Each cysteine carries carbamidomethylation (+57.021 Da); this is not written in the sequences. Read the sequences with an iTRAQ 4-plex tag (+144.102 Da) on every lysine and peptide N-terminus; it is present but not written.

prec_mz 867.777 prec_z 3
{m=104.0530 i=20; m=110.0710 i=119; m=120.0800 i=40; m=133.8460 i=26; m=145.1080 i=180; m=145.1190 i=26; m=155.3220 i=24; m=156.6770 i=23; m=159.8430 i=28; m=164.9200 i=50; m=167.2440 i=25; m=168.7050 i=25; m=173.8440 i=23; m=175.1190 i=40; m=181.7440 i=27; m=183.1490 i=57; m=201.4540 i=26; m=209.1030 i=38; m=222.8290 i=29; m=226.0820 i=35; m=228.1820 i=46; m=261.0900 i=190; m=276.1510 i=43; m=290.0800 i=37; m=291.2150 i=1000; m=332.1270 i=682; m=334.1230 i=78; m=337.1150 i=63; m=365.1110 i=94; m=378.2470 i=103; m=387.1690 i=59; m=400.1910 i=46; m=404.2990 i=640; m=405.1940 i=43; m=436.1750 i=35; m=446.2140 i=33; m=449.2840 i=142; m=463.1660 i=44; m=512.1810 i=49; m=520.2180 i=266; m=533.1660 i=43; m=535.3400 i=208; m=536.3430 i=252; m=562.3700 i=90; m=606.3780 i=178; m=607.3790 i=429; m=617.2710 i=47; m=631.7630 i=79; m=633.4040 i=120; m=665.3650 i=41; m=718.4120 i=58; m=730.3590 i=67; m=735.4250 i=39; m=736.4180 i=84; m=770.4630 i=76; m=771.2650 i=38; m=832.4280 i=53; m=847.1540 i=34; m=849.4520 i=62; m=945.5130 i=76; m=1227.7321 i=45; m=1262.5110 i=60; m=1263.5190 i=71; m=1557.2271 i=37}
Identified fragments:
- y1 +K, 291.2150
- y2 +S, 378.2470
- y3 +A, 449.2840
- y4 +I, 562.3700
- y5 +A, 633.4040
- y6 +H, 770.4630
- b1 +M, 276.1510
- b2 +E, 405.1940
- b3 +D, 520.2180
- b4 +P, 617.2710
- b5 +I, 730.3590
- b9, 1262.5110
- internal CENE, 533.1660
- immonium M, 104.0530
- immonium H, 110.0710
- cleaved tag, 145.1080
- b9 iso1, 1263.5190
Leading candidate: MEDPICENEILETLHAIASK
Est. probability: 99%
Modified residues: only the fixed ones
Matched intensity: 36%
Cleavages seen: 12 of 19
Taxon: Mus musculus

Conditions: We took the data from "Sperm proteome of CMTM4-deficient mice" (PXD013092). Organism(s): Mus musculus. Pooled sperm proteins reduced with DTT, alkylated with iodoacetamide, trypsin digested overnight, iTRAQ labelled; analysed on a Q Exactive. The peptides come from proteins digested with trypsin. Which instrument? Q Exactive.